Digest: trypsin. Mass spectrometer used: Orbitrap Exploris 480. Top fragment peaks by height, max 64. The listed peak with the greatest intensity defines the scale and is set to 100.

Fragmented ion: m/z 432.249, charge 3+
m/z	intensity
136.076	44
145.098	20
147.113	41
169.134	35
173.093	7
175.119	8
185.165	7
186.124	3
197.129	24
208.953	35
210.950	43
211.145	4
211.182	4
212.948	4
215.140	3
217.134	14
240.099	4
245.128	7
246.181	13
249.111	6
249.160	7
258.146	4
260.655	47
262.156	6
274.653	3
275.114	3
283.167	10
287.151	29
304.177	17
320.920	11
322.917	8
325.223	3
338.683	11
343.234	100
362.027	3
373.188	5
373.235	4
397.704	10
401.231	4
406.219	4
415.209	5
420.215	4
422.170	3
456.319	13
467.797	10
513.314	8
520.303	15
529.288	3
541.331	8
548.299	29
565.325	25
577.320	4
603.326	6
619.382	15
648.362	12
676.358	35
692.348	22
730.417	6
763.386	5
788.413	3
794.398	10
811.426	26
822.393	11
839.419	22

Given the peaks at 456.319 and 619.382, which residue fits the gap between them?
The spacing comes out at 163.063. That corresponds to tyrosine (Y), residue mass 163.063.

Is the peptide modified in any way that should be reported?
No modifications to list.

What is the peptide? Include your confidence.
#1 FRPFQYIPVK: confident, 99%

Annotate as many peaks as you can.
imm(Y) = 136.076; y1+ = 147.113; internal PV-CO = 169.134; internal PV = 197.129; internal IP = 211.145; internal PF-CO = 217.134; internal PF = 245.128; y2+ = 246.181; b4++ = 274.653; b2-NH3+ = 287.151; b2+ = 304.177; y3-H2O+ = 325.223; b5++ = 338.683; y3+ = 343.234; internal PFQ = 373.188; a3+ = 373.235; b3+ = 401.231; b6++ = 420.215; y4+ = 456.319; a4+ = 520.303; internal RPFQ = 529.288; b4+ = 548.299; y5+ = 619.382; a5+ = 648.362; b5+ = 676.358; y6-NH3+ = 730.417; a6+ = 811.426; b6-NH3+ = 822.393; b6+ = 839.419

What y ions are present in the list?
y1, y2, y3, y4 and y5.

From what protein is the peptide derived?
Plastid lipid-associated protein/fibrillin conserved domain-containing protein (CHLRE_12g534250v5, A8IVP7), residues 113 to 122.

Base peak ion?
The peak at m/z 343.234 belongs to y3+, i.e. the last 3 residues (PVK), charge 1+.

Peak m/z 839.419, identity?
m/z 839.419 is assigned as b6+, that is, the first 6 residues (FRPFQY), charge 1+.